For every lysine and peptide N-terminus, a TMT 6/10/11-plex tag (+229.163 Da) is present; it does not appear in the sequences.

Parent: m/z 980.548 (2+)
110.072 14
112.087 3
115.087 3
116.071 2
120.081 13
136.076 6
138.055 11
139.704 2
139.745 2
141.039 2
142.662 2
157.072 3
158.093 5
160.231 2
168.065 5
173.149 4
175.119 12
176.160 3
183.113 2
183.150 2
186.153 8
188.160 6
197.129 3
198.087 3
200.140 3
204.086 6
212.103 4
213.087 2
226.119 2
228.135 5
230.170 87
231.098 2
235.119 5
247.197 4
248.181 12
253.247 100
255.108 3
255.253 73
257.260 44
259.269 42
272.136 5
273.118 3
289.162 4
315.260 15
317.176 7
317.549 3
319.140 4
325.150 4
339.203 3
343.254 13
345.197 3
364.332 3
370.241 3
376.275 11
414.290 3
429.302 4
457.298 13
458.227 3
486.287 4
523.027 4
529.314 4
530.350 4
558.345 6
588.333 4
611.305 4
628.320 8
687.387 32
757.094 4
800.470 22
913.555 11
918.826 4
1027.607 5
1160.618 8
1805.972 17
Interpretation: LNTELLNNLGNFVNR
ID confidence: almost certain
Modifications: only the fixed ones
Molecular formula: C83[13C]4H143N24[15N]O26
Backbone bonds with an ion: 9 of 14
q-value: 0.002
Protein: methionine--tRNA ligase (KIW84_073848, A0A9D4ZZL0)
Residues: 396-410
Annotation: 112.087 is imm R-NH3; 120.081 is imm F; 158.093 is y(1)-NH3; 175.119 is y(1); 230.170 is intact tag; 272.136 is y(2)-NH3; 289.162 is y(2); 315.260 is a(1); 319.140 is int. GNF; 343.254 is b(1); 429.302 is a(2); 457.298 is b(2); 458.227 is int. NTEL; 530.350 is a(3); 558.345 is b(3); 687.387 is b(4); 800.470 is b(5); 913.555 is b(6); 1027.607 is b(7); 1160.618 is y(10)

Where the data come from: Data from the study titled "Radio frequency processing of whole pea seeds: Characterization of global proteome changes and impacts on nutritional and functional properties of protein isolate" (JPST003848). Organism(s): Lathyrus oleraceus subsp. oleraceus. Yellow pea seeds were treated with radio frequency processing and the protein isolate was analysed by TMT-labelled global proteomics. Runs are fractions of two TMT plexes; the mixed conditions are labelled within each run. Sample conditions: material: seed protein isolate. Digestion: trypsin. MS/MS acquired on Q Exactive.